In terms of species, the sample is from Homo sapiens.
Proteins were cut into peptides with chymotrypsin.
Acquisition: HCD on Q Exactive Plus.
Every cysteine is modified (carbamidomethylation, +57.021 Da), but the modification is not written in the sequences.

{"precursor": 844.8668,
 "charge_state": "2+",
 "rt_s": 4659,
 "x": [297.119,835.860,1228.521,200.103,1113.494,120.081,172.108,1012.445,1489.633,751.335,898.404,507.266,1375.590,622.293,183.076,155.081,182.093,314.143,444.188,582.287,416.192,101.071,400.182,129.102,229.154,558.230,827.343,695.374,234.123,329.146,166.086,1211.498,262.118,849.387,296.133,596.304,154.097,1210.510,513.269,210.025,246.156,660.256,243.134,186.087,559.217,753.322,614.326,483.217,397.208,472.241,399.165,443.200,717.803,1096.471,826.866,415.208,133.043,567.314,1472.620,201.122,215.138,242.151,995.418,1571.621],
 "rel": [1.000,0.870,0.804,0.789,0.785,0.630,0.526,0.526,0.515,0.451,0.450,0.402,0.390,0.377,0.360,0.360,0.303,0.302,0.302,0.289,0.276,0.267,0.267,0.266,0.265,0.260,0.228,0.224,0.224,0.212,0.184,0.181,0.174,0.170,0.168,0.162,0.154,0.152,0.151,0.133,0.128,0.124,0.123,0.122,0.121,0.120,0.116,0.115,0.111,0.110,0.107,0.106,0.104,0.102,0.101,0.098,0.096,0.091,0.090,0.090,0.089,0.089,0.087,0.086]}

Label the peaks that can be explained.
101.071 = a1, 120.081 = imm(F), 166.086 = y1, 172.108 = a2, 182.093 = b2-H2O, 183.076 = b2-NH3, 186.087 = internal AN, 200.103 = b2, 234.123 = internal NF-CO, 262.118 = internal NF, 296.133 = b3-H2O, 297.119 = b3-NH3, 314.143 = b3, 443.200 = b4-H2O, 444.188 = b4-NH3, 507.266 = y4, 558.230 = b5-H2O, 559.217 = b5-NH3, 622.293 = y5, 660.256 = b6-NH3, 717.803 = b12-H2O^2+, 751.335 = y6, 753.322 = b13-H2O^2+, 835.860 = p-H2O^2+, 898.404 = y7, 995.418 = y8-NH3, 1012.445 = y8, 1096.471 = y9-NH3, 1113.494 = y9, 1210.510 = y10-H2O, 1211.498 = y10-NH3, 1228.521 = y10, 1375.590 = y11, 1489.633 = y12

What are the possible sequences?
  QANFDTNFEDRNAF (confidence 99%)

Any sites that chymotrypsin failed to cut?
2 missed: after F4 and F8.

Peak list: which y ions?
y1, y4, y5, y6, y7, y8, y9, y10, y11 and y12.

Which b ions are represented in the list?
b2 and b3.

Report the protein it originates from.
Cytoplasmic FMR1-interacting protein 2 (CYFIP2, Q96F07), residues 39 to 52.